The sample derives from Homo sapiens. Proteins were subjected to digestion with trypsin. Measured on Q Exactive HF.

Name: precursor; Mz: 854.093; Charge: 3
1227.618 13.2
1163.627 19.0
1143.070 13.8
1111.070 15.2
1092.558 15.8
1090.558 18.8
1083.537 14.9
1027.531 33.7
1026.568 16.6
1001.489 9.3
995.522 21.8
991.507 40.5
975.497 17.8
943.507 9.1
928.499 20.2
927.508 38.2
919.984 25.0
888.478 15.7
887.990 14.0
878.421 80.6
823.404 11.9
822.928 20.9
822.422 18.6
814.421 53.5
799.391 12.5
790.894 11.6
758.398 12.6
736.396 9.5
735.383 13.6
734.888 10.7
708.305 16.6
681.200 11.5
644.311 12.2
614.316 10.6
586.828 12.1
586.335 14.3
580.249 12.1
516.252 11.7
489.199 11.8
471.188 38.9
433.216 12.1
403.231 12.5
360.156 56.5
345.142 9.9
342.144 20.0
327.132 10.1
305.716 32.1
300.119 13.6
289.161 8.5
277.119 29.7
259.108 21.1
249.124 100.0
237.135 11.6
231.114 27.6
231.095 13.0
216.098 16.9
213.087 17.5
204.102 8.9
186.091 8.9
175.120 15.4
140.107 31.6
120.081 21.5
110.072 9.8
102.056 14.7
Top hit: EFTESQLQEGK(+56.03)HVIGLQM(+15.99)GSNR - 0.90
PTMs: propionylation on K11 and oxidation on M18
Calculated mass: 2559.2388 Da
Bond coverage: 13 of 21
Source protein: Transgelin (TAGLN, Q01995)
Residues: 162-183
Species: Homo sapiens
Neutral mass: 2559.257 Da
Stretches of unproven order: E1-F2, T3-E4, S5-Q6, L7-E9, G10-K11, G15-L16, G19-S20
Annotated peaks: a1 = 102.056, immonium H = 110.072, immonium F = 120.081, y1 = 175.120, internal-SQ = 216.098, internal-HV = 237.135, a2 = 249.124, b2-H2O = 259.108, b2 = 277.119, y2 = 289.161, internal-ESQ-H2O = 327.132, internal-ESQ = 345.142, b3-H2O = 360.156, y4 = 433.216, b4-H2O = 489.199, y5-CH4SO = 516.252, y5 = 580.249, y11++ = 614.316, y6-CH4SO = 644.311, y6 = 708.305, y13++ = 734.888, y14-NH3++ = 790.894, y8-CH4SO = 814.421, y8 = 878.421, y16++ = 919.984, y17-NH3++ = 975.497, y9 = 991.507, y18-CH4SO++ = 995.522, y10-CH4SO = 1026.568, y18++ = 1027.531, y19-NH3++ = 1083.537, y10 = 1090.558, y11-CH4SO = 1163.627, y11 = 1227.618